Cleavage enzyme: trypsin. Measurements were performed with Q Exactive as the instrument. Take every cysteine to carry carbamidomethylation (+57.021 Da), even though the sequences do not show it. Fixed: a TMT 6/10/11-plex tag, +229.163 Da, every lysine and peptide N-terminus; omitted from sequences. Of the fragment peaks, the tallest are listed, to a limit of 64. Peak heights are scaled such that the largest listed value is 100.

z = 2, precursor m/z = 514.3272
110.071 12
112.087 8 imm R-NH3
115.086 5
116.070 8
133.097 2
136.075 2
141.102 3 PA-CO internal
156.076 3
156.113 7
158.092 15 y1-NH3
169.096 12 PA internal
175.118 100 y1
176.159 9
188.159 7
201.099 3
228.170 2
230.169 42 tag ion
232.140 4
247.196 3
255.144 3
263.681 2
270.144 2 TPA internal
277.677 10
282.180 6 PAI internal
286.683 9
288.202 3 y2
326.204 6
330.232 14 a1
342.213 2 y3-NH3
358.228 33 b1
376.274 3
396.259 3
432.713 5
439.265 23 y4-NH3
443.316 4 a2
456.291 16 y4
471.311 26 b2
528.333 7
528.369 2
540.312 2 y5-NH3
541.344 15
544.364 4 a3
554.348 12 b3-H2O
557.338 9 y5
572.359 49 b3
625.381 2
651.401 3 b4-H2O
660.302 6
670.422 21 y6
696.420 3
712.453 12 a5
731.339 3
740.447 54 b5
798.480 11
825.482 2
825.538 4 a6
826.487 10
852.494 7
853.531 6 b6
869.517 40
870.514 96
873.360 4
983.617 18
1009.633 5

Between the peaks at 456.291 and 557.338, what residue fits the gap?
The separation is 101.047, consistent with threonine (T) at residue mass 101.048.

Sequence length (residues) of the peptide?
7 amino acid residues.

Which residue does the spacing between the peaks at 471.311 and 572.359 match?
The gap equals 101.048 and corresponds to threonine (T), which has a residue mass of 101.048.

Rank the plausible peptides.
QLTPAIR (95%)

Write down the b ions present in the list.
b1, b2, b3, b5 and b6.

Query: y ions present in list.
y1, y2, y4, y5 and y6.

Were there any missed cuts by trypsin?
Missed sites: 0.